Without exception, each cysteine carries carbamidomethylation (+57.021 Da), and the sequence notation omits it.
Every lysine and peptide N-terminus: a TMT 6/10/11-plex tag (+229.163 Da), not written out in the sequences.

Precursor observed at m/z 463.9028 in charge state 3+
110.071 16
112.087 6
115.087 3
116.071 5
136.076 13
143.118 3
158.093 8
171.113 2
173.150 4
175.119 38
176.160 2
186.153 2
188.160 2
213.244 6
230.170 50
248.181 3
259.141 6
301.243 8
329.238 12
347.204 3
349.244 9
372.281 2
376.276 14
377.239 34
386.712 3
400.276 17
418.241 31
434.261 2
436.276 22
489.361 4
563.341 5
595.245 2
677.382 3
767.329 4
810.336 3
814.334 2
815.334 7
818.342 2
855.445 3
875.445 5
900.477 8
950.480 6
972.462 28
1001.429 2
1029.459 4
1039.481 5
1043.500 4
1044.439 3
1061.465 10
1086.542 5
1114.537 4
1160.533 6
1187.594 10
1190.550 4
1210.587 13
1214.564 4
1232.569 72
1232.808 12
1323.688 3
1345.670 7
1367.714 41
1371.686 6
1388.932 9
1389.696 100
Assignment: VAYGGTGDAATR, carrying a sodium ion in place of a proton (+21.982 Da) at an undetermined site
Assignment confidence: fairly high
Could also be: -
Protein: Aldehyde dehydrogenase, dimeric NADP-preferring (ALDH3A1, P30838); Residues: 303-314; Organism: Homo sapiens
Matched peaks: y1 = 175.119, y3 = 347.204, y4 = 418.241, y11 = 1061.465, b1 = 329.238, b2 = 400.276, b3 = 563.341, b5 = 677.382, b8 = 972.462, b9 = 1043.500, b10 = 1114.537, y1-NH3 = 158.093, y2-NH3 = 259.141, y6-NH3 = 595.245, y9-NH3 = 810.336, y11-NH3 = 1044.439, a1 = 301.243, a2 = 372.281, a10 = 1086.542, precursor = 1389.696, immonium R-NH3 = 112.087, immonium Y = 136.076, cleaved tag = 230.170

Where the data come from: The sample analysed here came from Homo sapiens. Recorded for this sample: material: esophageal biopsy; multiplexed: Barrett's esophagus, paired adjacent normal and non-Barrett's control biopsies. Digested with trypsin. Note that the instrument was Q Exactive HF-X. The peak lists were processed by MaxQuant, which moves fragments of known charge to their 1+ m/z.